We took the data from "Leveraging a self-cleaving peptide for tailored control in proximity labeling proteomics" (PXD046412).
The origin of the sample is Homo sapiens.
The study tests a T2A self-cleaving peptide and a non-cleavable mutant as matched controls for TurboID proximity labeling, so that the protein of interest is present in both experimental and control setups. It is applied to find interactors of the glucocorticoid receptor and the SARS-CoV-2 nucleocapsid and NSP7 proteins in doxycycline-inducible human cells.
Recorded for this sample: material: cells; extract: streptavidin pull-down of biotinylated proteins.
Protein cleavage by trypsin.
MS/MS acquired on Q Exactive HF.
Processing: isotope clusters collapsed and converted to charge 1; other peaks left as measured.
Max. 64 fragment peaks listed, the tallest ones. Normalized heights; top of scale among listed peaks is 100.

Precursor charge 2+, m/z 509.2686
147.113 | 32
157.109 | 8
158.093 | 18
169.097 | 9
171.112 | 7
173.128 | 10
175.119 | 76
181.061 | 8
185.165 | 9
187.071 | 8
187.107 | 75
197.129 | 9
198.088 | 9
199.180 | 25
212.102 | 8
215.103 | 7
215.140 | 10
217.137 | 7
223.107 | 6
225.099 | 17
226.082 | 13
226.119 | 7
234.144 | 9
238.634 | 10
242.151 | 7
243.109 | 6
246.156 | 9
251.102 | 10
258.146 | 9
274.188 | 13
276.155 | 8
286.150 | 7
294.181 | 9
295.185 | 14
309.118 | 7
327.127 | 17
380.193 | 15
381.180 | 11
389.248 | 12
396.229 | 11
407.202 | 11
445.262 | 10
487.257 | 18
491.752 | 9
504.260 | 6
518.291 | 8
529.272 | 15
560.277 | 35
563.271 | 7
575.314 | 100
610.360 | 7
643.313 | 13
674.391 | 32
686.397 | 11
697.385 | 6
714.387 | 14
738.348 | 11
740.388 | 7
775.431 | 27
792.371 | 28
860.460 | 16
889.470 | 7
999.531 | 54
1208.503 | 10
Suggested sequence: QNTVGETLR, probability 0.99
PTMs: none; Monoisotopic mass: 1016.5251 Da; Matched intensity: 34%; Backbone bonds with an ion: 7 of 8; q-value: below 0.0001; Source protein: Actin remodeling regulator NHS (NHS, Q6T4R5); Residues: 1116-1124; Species: Homo sapiens; Observed mass: 1016.523 Da; Order not fixed by the main ion series: T7-L8
Peak annotations:
mz,ion
175.119,y1
389.248,y3
518.291,y4
575.314,y5
674.391,y6
775.431,y7
889.470,y8
243.109,b2
157.109,y1-H2O
158.093,y1-NH3
225.099,b2-H2O
226.082,b2-NH3
327.127,b3-NH3
258.146,int TVG